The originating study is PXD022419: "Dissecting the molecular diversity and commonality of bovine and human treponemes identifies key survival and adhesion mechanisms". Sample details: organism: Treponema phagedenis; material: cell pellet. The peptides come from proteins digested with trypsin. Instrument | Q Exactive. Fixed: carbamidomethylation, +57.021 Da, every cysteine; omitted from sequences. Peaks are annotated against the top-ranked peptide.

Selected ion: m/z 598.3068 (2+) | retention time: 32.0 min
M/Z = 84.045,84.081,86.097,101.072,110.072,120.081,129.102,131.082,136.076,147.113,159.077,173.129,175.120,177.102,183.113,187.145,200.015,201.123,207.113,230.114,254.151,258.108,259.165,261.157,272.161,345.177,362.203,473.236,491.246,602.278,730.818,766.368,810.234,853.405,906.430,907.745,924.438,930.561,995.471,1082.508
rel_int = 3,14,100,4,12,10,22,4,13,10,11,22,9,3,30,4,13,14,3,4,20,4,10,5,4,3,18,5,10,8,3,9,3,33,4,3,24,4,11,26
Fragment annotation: 147.11: y1 | 261.16: y2 | 362.20: y3 | 491.25: y4 | 766.37: y6 | 853.41: y7 | 924.44: y8 | 995.47: y9 | 1082.51: y10 | 201.12: b2 | 272.16: b3 | 129.10: y1-H2O | 345.18: y3-NH3 | 473.24: y4-H2O | 602.28: y5-NH3 | 906.43: y8-H2O | 183.11: b2-H2O | 254.15: b3-H2O | 173.13: a2 | 131.08: internal-SA-CO | 159.08: internal-SA | 230.11: internal-SAA | 258.11: internal-QE | 84.05: immonium E-H2O | 84.08: immonium K-NH3 | 86.10: immonium L/I | 101.07: immonium Q | 120.08: immonium F
Peptide call: ISAASFQETNK (highly likely, 90%)
Modified residues: none; Precursor mass error: +9.2 ppm; Source protein: DNA-directed RNA polymerase subunit beta' (rpoC, A0AAE6M8H3); Termini: one end was not made by the enzyme; Order not fixed by the main ion series: F6-Q7